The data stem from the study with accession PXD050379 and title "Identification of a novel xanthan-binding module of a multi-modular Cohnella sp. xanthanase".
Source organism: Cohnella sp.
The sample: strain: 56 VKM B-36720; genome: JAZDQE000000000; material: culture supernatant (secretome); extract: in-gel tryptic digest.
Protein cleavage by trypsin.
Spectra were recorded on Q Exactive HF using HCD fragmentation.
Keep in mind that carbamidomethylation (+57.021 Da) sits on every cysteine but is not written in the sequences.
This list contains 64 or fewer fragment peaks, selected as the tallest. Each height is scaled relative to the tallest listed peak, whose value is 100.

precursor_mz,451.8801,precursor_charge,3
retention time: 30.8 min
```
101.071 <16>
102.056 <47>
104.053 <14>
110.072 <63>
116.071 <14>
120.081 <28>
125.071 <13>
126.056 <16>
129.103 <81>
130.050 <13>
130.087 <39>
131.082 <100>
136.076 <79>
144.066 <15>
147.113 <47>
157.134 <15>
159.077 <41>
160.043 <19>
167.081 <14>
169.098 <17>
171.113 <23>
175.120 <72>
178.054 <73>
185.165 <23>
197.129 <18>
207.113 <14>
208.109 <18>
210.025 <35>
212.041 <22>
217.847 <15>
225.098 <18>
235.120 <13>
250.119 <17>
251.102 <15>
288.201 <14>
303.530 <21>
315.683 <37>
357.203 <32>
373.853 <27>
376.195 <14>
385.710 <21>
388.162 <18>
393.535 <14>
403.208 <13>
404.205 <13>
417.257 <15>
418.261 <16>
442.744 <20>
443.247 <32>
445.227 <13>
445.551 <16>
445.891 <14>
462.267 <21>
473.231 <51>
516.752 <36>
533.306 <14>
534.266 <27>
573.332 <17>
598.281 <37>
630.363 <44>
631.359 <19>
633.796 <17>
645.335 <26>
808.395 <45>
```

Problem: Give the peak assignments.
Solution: 175.120 is y1 +R; 403.208 is y3 +NN; 645.335 is y5 +EI; 808.395 is y6 +Y; 473.231 is y7^2 +H; 516.752 is y8^2 +S; 598.281 is y9^2 +Y; 633.796 is y10^2 +A; 159.077 is b2 +SA; 131.082 is a2; 388.162 is int. YSH; 102.056 is immonium E; 110.072 is immonium H; 136.076 is immonium Y

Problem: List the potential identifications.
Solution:
#1 SAYSHYEINNR (very strong, 99%)

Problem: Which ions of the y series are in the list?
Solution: y1, y3, y5, y6, y7, y8, y9 and y10.

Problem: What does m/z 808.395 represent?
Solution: The m/z 808.395 peak is y6, meaning the last 6 residues (YEINNR), charge 1+.